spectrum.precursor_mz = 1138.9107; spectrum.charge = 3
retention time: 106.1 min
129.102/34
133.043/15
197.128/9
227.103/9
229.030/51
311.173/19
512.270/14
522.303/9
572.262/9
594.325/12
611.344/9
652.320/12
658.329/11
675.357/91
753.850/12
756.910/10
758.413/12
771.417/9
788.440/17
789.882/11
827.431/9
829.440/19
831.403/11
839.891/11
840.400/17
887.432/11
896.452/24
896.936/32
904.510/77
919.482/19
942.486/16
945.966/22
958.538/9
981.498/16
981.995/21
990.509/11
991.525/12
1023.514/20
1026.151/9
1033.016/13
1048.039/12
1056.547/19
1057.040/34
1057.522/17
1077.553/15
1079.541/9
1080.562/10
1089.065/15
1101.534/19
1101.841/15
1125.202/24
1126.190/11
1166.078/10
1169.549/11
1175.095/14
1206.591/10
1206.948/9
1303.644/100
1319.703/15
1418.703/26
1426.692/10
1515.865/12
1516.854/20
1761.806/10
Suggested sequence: KLSEEELKQLENVLDDLDPESAMLPAGFRQ, 0.90
Modifications: none | Calculated monoisotopic mass: 3413.7025 Da | Error: +2.3 ppm | Intensity explained: 34% | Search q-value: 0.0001 | Taxon: Homo sapiens
Peaks accounted for:
129.102/34 = unassigned
133.043/15 = unassigned
197.128/9 = unassigned
227.103/9 = unassigned
229.030/51 = unassigned
311.173/19 = unassigned
512.270/14 = unassigned
522.303/9 = unassigned
572.262/9 = unassigned
594.325/12 = unassigned
611.344/9 = unassigned
652.320/12 = y12(2+)
658.329/11 = y6-NH3
675.357/91 = y6
753.850/12 = unassigned
756.910/10 = unassigned
758.413/12 = unassigned
771.417/9 = y7-NH3
788.440/17 = y7
789.882/11 = unassigned
827.431/9 = unassigned
829.440/19 = b7
831.403/11 = unassigned
839.891/11 = unassigned
840.400/17 = unassigned
887.432/11 = unassigned
896.452/24 = unassigned
896.936/32 = unassigned
904.510/77 = unassigned
919.482/19 = y8
942.486/16 = b16(2+)
945.966/22 = unassigned
958.538/9 = unassigned
981.498/16 = unassigned
981.995/21 = unassigned
990.509/11 = y9
991.525/12 = unassigned
1023.514/20 = unassigned
1026.151/9 = unassigned
1033.016/13 = unassigned
1048.039/12 = b18-NH3(2+)
1056.547/19 = b18(2+)
1057.040/34 = b18(2+)+i
1057.522/17 = unassigned
1077.553/15 = y10
1079.541/9 = unassigned
1080.562/10 = unassigned
1089.065/15 = unassigned
1101.534/19 = unassigned
1101.841/15 = unassigned
1125.202/24 = unassigned
1126.190/11 = unassigned
1166.078/10 = unassigned
1169.549/11 = unassigned
1175.095/14 = unassigned
1206.591/10 = y11
1206.948/9 = unassigned
1303.644/100 = y12
1319.703/15 = unassigned
1418.703/26 = unassigned
1426.692/10 = unassigned
1515.865/12 = unassigned
1516.854/20 = unassigned
1761.806/10 = y16

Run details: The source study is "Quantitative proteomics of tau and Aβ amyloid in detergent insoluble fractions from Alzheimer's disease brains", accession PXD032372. The sample under study is from Homo sapiens. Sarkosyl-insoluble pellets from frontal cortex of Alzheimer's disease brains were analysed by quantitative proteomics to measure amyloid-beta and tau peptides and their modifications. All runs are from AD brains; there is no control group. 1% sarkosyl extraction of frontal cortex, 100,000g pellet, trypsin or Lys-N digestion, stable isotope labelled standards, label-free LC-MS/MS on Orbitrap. Digested with Lys-N. Measured on Orbitrap Eclipse (HCD).